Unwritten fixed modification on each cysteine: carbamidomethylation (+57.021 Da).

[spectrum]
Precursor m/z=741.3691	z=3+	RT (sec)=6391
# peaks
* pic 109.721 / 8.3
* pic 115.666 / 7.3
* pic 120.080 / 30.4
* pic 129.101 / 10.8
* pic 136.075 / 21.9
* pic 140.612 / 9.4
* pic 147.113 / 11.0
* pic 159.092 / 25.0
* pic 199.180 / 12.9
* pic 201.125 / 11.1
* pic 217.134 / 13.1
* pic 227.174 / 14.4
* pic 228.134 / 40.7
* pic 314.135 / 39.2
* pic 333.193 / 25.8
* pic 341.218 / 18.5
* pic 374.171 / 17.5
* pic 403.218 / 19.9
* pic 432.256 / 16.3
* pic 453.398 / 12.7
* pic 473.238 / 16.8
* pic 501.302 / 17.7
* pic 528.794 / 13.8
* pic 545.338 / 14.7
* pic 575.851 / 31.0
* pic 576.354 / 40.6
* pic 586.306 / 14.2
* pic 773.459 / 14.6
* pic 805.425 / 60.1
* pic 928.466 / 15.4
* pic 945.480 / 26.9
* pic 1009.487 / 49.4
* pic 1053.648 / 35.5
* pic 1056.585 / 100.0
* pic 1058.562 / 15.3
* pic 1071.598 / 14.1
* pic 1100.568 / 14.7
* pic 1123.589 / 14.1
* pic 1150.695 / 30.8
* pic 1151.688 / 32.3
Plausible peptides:
- GAVLQCVEAATLGM(+15.99)PFEVWK | probable
Molecular formula: C100H156N24O29S2
Monoisotopic mass: 2221.0911 Da
Precursor error: -2.6 ppm
Matched intensity: 43%
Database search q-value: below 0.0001
From protein: MC family transporter, putative (TGME49_249702, A0A125YVW4)
Precursor neutral mass: 2221.085 Da
Order not shown by the fragments: G1-V3, Q5-A9, A10-L12, G13-M14, P15-E17
Annotation:
120.080,immonium F
129.101,y1-H2O
147.113,y1
159.092,immonium W
228.134,b3
333.193,y2
341.218,b4
374.171,internal-PFE
403.218,y6(2+)
432.256,y3
473.238,internal-PFEV
805.425,y6
928.466,b9
945.480,y8-CH4SO
1009.487,y8
1058.562,y9-CH4SO

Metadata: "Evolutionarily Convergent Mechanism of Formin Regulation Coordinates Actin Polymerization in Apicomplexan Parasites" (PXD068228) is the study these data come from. The origin of the sample is Toxoplasma gondii ME49. Recorded for this sample: strain: ME49; extract: in-gel tryptic digest. Proteolysis: trypsin. Mass spectrometer: Orbitrap Eclipse.